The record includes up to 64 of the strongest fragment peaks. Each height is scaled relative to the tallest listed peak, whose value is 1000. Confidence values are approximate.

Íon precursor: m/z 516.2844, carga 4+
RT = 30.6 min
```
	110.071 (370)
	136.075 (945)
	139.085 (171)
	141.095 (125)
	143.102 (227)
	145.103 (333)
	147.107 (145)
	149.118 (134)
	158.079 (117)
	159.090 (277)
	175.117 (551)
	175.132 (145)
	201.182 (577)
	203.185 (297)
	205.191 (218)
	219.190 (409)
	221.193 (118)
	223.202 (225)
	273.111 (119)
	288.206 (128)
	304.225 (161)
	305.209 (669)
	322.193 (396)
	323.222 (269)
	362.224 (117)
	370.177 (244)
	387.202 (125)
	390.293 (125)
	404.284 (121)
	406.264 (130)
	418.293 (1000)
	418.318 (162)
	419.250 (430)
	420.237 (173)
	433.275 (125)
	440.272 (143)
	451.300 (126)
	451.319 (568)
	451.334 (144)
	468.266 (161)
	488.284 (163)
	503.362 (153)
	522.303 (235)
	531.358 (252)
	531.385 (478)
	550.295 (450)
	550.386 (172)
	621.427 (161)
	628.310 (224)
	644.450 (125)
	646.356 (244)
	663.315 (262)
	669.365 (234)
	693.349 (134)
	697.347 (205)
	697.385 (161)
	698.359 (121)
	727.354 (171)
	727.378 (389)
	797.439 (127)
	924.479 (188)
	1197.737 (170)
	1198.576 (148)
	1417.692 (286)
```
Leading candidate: [iTRAQ8plex]-LLIYGNSNRPSGVPDR
Confidence in the match: good, 90%
Not ruled out: none close
Formula: C83[13C]7H148N27[15N]O27
Calculated monoisotopic mass: 2061.1274 Da
Error: -9.2 ppm
Explained intensity: 26%
Protein: Ig-like domain-containing protein (A0ABI7ZXN7)
Species: Felis catus
Marked peaks: [(175.117, "y1 +R"), (387.202, "y3 +PD"), (727.378, "y7"), (1198.576, "y11"), (628.310, "y12^2+ +G"), (418.293, "b1 +[iTRAQ8plex]-L"), (531.385, "b2 +L"), (370.177, "y3-NH3"), (468.266, "y4-H2O"), (136.075, "immonium Y")]

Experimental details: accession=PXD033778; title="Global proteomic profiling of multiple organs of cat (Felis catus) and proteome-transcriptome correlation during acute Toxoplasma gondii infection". Derived from Felis catus. Conditions of this sample: time: 7 days post-infection. The proteins were cleaved with trypsin. Instrument = TripleTOF 5600.